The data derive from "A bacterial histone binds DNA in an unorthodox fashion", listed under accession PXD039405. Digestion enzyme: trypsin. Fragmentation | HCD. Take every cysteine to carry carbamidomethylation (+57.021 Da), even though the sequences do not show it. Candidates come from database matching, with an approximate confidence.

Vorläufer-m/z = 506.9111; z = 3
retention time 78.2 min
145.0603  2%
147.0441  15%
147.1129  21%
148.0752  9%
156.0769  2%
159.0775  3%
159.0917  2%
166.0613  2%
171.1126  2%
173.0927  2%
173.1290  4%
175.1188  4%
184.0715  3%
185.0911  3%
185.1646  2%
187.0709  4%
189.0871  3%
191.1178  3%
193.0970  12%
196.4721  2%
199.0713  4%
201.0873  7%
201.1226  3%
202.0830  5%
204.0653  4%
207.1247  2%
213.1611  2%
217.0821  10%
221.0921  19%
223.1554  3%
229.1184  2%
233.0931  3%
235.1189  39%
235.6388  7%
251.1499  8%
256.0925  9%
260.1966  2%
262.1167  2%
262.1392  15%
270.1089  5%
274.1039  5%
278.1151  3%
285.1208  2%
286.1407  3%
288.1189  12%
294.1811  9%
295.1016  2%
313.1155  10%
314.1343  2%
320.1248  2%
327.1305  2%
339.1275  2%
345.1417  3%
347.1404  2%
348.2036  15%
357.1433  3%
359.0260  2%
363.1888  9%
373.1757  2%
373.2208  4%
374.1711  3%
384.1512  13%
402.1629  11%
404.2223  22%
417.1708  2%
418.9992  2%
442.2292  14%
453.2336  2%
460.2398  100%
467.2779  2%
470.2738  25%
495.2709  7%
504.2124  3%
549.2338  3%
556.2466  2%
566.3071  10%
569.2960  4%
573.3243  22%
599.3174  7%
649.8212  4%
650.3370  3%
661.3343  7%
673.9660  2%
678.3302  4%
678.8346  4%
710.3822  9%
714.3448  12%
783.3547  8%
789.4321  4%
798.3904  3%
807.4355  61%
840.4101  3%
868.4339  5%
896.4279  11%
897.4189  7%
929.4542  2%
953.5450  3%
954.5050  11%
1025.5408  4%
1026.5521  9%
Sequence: YGGSEAFPHIPTDK
Confidence: 99%
Close rivals: nothing close
PTMs: none | Chemical formula: C69H99N17O22 | Intensity explained: 63%
Ions assigned:
145.0603	GS internal
147.1129	y1
173.0927	y3-H2O 2+
184.0715	GGS-H2O internal
189.0871	SE-CO internal
193.0970	a2
199.0713	SE-H2O internal
201.0873	EA internal
202.0830	GGS internal
207.1247	PH-CO internal
217.0821	SE internal
221.0921	b2
223.1554	HI-CO internal
235.1189	PH internal
251.1499	HI internal
256.0925	GSE-H2O internal
262.1392	y2
270.1089	SEA-H2O internal
274.1039	GSE internal
278.1151	b3
288.1189	SEA internal
314.1343	PTD internal
345.1417	GSEA internal
348.2036	PHI internal
363.1888	y3
404.2223	y7 2+
442.2292	y4-H2O
460.2398	y4
495.2709	FPHI internal
573.3243	y5
649.8212	y12 2+
661.3343	PHIPTD internal
678.3302	y13 2+
678.8346	y13 2+ M+1
710.3822	y6
789.4321	y7-H2O
807.4355	y7
954.5050	y8
1025.5408	y9